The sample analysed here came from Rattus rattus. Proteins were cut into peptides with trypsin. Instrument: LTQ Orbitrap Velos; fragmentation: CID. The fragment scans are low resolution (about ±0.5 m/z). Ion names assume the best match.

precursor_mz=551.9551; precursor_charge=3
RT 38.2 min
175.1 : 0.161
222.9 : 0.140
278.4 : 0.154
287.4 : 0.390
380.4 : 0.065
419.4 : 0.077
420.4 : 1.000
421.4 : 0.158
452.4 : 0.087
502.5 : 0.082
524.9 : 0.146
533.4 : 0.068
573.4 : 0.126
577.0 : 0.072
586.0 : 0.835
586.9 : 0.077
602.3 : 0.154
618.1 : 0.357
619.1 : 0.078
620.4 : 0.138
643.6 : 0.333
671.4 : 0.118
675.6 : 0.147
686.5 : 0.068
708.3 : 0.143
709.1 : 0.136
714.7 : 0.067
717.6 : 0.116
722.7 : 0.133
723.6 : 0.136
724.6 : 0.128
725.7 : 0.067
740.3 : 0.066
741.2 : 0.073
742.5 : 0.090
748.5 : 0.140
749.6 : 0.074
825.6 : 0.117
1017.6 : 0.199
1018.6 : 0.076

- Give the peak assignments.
  y1 +R (175.1), y3^2 +LR (222.9), y4 +E (573.4), y4^2 (287.4), y6^2 +AD (380.4), y10^2 (618.1), b1 +(itraq8)-D (420.4), b2 +L (533.4), b3 +S (620.4), b4 +Q (748.5), y5-NH3 (671.4), y6-NH3 (742.5), b3-H2O (602.3), b1+i (421.4), b4+i (749.6)

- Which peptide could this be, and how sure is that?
  (itraq8)-DLSQM(ox)ADELRR (confident)

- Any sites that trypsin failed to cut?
  1, located after R10.

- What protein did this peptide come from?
  N-terminal amino-acid N(alpha)-acetyltransferase NatA (Txnl4a, A0A0G2K7P4, Rattus norvegicus), residues 244 to 254; it is shared, with other genes numbering 1.

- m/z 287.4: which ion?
  The signal at m/z 287.4 is annotated y4^2: the last 4 residues (ELRR), charge 2+.